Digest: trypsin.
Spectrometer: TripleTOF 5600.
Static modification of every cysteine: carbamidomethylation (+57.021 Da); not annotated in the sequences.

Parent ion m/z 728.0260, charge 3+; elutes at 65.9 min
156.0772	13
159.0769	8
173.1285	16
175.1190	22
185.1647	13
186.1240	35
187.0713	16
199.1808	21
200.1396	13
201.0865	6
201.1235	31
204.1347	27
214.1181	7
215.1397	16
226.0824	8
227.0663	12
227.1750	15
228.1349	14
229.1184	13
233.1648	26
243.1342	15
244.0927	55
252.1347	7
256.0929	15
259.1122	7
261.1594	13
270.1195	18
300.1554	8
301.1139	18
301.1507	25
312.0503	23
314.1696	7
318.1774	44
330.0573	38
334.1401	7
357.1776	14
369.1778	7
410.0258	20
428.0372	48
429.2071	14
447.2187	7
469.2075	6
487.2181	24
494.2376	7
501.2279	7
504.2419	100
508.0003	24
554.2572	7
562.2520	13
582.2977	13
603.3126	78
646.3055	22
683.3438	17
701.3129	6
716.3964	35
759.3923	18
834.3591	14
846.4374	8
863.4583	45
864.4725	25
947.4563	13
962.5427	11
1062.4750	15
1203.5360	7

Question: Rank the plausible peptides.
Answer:
#1 VTDGQAFDLDASVFLVGENGK 99%

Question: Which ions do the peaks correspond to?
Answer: internal-AS at 159.0769 | a2 at 173.1285 | y2-H2O at 186.1240 | internal-DA at 187.0713 | b2 at 201.1235 | y2 at 204.1347 | internal-EN-H2O at 226.0824 | internal-DL at 229.1184 | internal-FL-CO at 233.1648 | internal-EN at 244.0927 | internal-FL at 261.1594 | internal-LDA at 300.1554 | internal-DGQ at 301.1139 | y3-NH3 at 301.1507 | y3 at 318.1774 | internal-AFD at 334.1401 | y4-H2O at 429.2071 | y4 at 447.2187 | y5-NH3 at 487.2181 | b5 at 501.2279 | y5 at 504.2419 | b6-H2O at 554.2572 | y6 at 603.3126 | b7-H2O at 701.3129 | y7 at 716.3964 | b8 at 834.3591 | y8-NH3 at 846.4374 | y8 at 863.4583 | b9 at 947.4563 | y9 at 962.5427 | b10 at 1062.4750 | b12-NH3 at 1203.5360

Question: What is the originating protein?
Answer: Chemical-damaging agent resistance protein C (terE, A0A2U8T1Z9), residues 33 to 53.

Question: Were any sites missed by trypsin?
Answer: Zero missed sites.

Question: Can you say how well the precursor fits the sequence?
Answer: Error in ppm: -1.3 (calculated m/z 728.0269).